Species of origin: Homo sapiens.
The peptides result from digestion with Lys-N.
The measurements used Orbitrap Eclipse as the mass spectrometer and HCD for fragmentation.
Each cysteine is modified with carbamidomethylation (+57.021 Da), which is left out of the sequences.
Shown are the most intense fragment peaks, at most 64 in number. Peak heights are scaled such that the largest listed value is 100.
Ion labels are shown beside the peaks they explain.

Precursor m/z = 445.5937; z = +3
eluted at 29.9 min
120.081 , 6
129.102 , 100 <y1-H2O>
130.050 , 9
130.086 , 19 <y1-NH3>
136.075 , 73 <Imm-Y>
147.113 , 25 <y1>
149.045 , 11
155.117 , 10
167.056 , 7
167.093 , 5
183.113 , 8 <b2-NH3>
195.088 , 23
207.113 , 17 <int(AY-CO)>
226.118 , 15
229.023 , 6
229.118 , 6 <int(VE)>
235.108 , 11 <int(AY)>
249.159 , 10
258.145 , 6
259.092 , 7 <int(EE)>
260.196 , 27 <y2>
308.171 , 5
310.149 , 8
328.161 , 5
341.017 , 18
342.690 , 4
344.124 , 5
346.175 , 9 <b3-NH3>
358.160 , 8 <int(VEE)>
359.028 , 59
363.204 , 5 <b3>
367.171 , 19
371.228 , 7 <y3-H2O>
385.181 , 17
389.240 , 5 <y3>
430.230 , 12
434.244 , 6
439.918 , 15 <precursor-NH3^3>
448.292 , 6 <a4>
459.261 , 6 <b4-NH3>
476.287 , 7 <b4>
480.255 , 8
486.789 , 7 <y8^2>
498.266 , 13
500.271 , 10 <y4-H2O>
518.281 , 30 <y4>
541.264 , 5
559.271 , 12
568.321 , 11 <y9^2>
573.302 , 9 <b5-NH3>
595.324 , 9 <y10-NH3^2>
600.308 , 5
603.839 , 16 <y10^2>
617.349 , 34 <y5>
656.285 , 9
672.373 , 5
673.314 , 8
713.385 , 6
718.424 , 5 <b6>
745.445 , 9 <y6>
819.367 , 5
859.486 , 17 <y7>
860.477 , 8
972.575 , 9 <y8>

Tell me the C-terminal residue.
Lysine (K).

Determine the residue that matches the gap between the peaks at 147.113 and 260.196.
A residue mass of 113.084, that of leucine or isoleucine (L/I), matches the observed gap of 113.083.

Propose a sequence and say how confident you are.
KAYINKVEELK
P(correct): 99%
Other contenders: nothing close

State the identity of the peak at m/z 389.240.
That peak, m/z 389.240, is y3: the last 3 residues (ELK), charge 1+.